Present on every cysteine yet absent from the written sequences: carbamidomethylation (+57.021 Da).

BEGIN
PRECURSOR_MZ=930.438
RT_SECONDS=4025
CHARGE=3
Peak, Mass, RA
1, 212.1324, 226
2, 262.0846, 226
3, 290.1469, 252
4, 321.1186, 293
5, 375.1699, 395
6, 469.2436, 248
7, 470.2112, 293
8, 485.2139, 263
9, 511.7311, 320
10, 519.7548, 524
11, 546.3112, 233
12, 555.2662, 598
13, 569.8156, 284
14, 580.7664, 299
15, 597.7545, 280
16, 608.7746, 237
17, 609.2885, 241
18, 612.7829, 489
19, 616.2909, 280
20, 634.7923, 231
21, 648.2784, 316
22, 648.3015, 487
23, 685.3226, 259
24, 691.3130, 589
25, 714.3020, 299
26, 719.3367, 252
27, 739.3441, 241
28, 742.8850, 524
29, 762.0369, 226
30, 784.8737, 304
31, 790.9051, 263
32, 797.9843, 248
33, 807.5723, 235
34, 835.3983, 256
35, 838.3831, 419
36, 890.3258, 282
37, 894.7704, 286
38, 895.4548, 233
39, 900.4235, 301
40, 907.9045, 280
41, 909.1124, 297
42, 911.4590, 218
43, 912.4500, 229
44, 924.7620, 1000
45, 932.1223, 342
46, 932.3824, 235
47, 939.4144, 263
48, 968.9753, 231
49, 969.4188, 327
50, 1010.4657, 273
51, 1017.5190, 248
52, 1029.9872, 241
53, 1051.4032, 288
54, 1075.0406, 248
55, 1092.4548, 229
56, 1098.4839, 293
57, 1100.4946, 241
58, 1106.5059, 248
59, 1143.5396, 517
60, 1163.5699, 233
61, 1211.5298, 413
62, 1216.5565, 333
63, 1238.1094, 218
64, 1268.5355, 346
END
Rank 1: M[Oxidation]NLMHAPQVADAILGNQMFTHYDR (confidence 99%)
Calculated monoisotopic mass: 2788.2884 Da; Share of listed intensity explained: 40%; Observed mass: 2788.292 Da
Fragment ions: 262.0846 = b2, 290.1469 = y2, 375.1699 = b3, 470.2112 = b8^2, 485.2139 = y7^2, 519.7548 = b9^2, 555.2662 = b10^2, 597.7545 = y9-NH3^2, 612.7829 = b11^2, 648.3015 = b12^2, 691.3130 = y5, 714.3020 = b6, 739.3441 = y12-NH3^2, 838.3831 = y6, 924.7620 = p-NH3^3, 939.4144 = b8, 969.4188 = y7, 1029.9872 = y18-NH3^2, 1211.5298 = y9, 1268.5355 = y10

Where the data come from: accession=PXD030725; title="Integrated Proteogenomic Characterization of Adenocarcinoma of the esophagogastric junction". Sample origin: Homo sapiens. Recorded for this sample: material: esophagogastric junction tissue. Enzymatic digestion was performed using trypsin. The data come from autoflex.